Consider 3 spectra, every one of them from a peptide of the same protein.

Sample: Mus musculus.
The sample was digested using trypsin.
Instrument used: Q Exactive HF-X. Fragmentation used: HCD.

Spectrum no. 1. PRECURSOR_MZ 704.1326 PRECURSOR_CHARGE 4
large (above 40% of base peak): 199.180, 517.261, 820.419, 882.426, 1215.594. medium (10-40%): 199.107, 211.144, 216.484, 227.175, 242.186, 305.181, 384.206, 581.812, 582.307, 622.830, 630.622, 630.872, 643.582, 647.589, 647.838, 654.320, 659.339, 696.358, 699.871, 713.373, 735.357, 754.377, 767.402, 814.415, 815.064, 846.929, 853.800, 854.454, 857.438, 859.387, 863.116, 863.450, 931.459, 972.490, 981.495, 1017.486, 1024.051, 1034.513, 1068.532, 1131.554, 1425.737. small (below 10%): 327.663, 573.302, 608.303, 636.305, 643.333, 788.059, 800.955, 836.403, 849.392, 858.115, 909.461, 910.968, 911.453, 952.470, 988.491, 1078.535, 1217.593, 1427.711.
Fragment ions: 305.18 (y3 +GTK), 517.26 (y5 +PD), 654.32 (y6 +H), 327.66 (y6²⁺), 767.40 (y7 +I), 384.21 (y7²⁺), 882.43 (y8 +D), 981.50 (y9 +V), 1068.53 (y10 +S), 1215.59 (y11 +F), 608.30 (y11²⁺), 1425.74 (y13 +PI), 713.37 (y13²⁺), 988.49 (y18²⁺), 659.34 (y18³⁺), 754.38 (y20³⁺ +WV), 788.06 (y21³⁺ +T), 820.42 (y22³⁺ +P), 863.12 (y23³⁺ +K), 647.59 (y23⁴⁺), 227.18 (b2 +LL), 1024.05 (b18²⁺), 636.31 (y6-H2O), 199.18 (a2), 699.87 (prec-NH3⁴⁺), 199.11 (PT internal), 211.14 (PI internal), 242.19 (LK internal), 735.36 (PTWVNH internal), 647.84 (y23⁴⁺ iso1), 863.45 (y23³⁺ iso1)
Peptide candidates:
* LLKPTWVNHNGKPIFSVDIHPDGTK (firm, 99%)

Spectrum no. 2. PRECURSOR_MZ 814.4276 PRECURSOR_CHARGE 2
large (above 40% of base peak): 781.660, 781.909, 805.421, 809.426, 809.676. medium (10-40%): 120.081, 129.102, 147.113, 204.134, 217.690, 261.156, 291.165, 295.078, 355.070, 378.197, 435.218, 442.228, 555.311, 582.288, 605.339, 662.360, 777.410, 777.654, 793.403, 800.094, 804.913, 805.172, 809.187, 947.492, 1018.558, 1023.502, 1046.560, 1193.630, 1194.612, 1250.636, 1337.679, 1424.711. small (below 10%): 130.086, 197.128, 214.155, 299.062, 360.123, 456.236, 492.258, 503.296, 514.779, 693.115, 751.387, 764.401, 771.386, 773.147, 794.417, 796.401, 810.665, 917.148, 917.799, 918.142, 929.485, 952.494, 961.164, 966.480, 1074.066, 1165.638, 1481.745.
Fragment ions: 147.11 (y1 +K), 204.13 (y2 +G), 291.17 (y3 +S), 378.20 (y4 +S), 435.22 (y5 +G), 582.29 (y6 +F), 966.48 (y10), 1023.50 (y11 +G), 492.26 (b4), 605.34 (b5 +I), 662.36 (b6 +G), 947.49 (b9 +PST), 1046.56 (b10 +V), 1193.63 (b11 +F), 1250.64 (b12 +G), 1337.68 (b13 +S), 1424.71 (b14 +S), 1481.75 (b15 +G), 129.10 (y1-H2O), 130.09 (y1-NH3), 764.40 (y8-H2O), 929.49 (b9-H2O), 514.78 (b10-H2O²⁺), 1165.64 (a11), 805.42 (prec-H2O²⁺), 120.08 (imm(F))
Peptide candidates:
* RATYIGPSTVFGSSGK (firm, 99%)

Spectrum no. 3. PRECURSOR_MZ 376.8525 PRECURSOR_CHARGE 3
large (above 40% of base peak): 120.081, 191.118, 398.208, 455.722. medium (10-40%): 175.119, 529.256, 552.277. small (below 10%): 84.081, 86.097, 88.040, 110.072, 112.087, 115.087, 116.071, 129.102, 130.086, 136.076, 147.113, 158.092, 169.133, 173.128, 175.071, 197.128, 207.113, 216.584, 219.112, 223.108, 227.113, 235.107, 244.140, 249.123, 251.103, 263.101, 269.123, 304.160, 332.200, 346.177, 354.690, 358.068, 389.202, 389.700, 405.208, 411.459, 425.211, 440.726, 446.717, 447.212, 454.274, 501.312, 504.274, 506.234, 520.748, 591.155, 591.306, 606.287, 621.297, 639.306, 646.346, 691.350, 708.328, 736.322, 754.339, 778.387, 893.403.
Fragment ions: 175.12 (y1 +R), 304.16 (y2 +E), 405.21 (y3 +T), 552.28 (y4 +F), 354.69 (y5²⁺ +R), 398.21 (y6²⁺ +S), 455.72 (y7²⁺ +D), 529.26 (y8²⁺ +F), 219.11 (b2 +AF), 158.09 (y1-NH3), 691.35 (y5-NH3), 346.18 (y5-NH3²⁺), 778.39 (y6-NH3), 389.20 (y6-H2O²⁺), 389.70 (y6-NH3²⁺), 893.40 (y7-NH3), 446.72 (y7-H2O²⁺), 447.21 (y7-NH3²⁺), 520.75 (y8-NH3²⁺), 191.12 (a2), 235.11 (FD-CO internal), 244.14 (SR internal), 249.12 (FT internal), 263.10 (FD internal), 506.23 (FDSR internal), 88.04 (imm(D)), 112.09 (imm(R-NH3)), 120.08 (imm(F))
Peptide candidates:
* AFDSRFTER (firm, 99%)

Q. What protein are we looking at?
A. Protein HIRA (Hira, Q61666).

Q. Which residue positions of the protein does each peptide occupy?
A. LLKPTWVNHNGKPIFSVDIHPDGTK (3-27), RATYIGPSTVFGSSGK (99-114), AFDSRFTER (563-571).

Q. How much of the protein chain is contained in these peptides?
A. Coverage: 50 of 1015 residues, 5%.